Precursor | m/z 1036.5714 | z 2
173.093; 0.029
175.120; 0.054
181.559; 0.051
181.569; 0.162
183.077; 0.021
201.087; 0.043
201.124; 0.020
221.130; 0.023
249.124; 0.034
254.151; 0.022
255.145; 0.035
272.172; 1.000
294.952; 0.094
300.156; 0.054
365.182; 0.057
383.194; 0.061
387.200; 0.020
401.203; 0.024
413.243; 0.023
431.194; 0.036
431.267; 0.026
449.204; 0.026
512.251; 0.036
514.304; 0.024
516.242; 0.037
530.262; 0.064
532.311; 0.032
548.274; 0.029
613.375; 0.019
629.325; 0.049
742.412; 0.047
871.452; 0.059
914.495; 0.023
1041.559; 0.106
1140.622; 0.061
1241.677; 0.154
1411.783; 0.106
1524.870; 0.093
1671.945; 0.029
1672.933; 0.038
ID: EAVTFLK[+42.0106]TVK[+42.0106]ELIEDPR
Est. probability: 90%
Mods: acetylation on K7 and acetylation on K10 | Chemical formula: C94H154N22O30 | Calculated monoisotopic mass: 2071.1201 Da | Backbone bonds with an ion: 15 of 16 | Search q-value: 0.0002 | Source protein: Dihydrolipoyllysine-residue succinyltransferase component of 2-oxoglutarate dehydrogenase complex, mitochondrial (KGD2, P19262) | Protein positions: 442-458 | Species: Saccharomyces cerevisiae | Measured neutral mass: 2071.128 Da | Order not shown by the fragments: E1-A2
Identified fragments: 173.093 -> a2, 175.120 -> y1, 183.077 -> b2-H2O, 201.087 -> b2, 201.124 -> int VT, 221.130 -> int TF-CO, 249.124 -> int TF, 255.145 -> y2-NH3, 272.172 -> y2, 300.156 -> b3, 383.194 -> b4-H2O, 387.200 -> y3, 401.203 -> b4, 413.243 -> int K[+42.0106]EL, 431.267 -> int FLK[+42.0106], 516.242 -> y4, 530.262 -> b5-H2O, 532.311 -> int TFLK[+42.0106], 548.274 -> b5, 629.325 -> y5, 742.412 -> y6, 871.452 -> y7, 914.495 -> b8-H2O, 1041.559 -> y8, 1140.622 -> y9, 1241.677 -> y10, 1411.783 -> y11, 1524.870 -> y12, 1671.945 -> y13

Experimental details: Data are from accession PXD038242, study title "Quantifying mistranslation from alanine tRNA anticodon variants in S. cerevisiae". Sample: Saccharomyces cerevisiae. Experimental condition: material: cells; medium: medium lacking leucine and uracil. Digestion was done with trypsin. The spectra come from Orbitrap Eclipse, and fragmentation was by HCD.